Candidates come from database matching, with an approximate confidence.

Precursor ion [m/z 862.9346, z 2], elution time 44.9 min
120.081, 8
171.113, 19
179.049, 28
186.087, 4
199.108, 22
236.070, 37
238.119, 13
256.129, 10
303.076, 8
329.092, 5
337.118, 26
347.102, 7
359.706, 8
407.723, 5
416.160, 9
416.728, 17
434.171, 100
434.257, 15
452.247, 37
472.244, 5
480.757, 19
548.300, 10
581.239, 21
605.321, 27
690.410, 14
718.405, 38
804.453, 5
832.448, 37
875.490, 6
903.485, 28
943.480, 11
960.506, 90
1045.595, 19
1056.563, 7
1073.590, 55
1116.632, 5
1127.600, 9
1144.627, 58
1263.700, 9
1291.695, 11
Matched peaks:
mz,ion
179.049,y1+
236.070,y2+
337.118,y3+
434.171,y4+
581.239,y5+
434.257,b1+
548.300,b2+
605.321,b3+
718.405,b4+
832.448,b5+
903.485,b6+
960.506,b7+
1073.590,b8+
1144.627,b9+
1291.695,b10+
416.160,y4-H2O+
943.480,b7-NH3+
1056.563,b8-NH3+
1127.600,b9-NH3+
690.410,a4+
804.453,a5+
875.490,a6+
1045.595,a8+
1116.632,a9+
1263.700,a10+
171.113,int. GL
186.087,int. NA
199.108,int. PT
238.119,int. PTG-H2O
256.129,int. PTG
120.081,imm F
What it could be:
* (+304.21)-ENGLNAGLAFPTGC(+57.02) (prob. 0.99)
PTMs: a TMTpro tag on the N-terminus and carbamidomethylation on C14
Formula: C68[13C]7H118N18[15N]2O24S
Mass error: +1.3 ppm
Intensity explained: 87%
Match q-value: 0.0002
From protein: Methionine aminopeptidase 2 (Metap2, O08663)
Residues: 210-223
Taxon: Mus musculus
Neutral mass: 1723.855 Da
Stretches of unproven order: none

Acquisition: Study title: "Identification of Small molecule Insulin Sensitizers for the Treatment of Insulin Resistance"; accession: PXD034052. Sample origin: Mus musculus. Sample details: multiplex: pooled TMTpro-16plex channels of mixed experimental conditions. The digestion used trypsin. Instrument: Orbitrap Eclipse (fragmentation by HCD).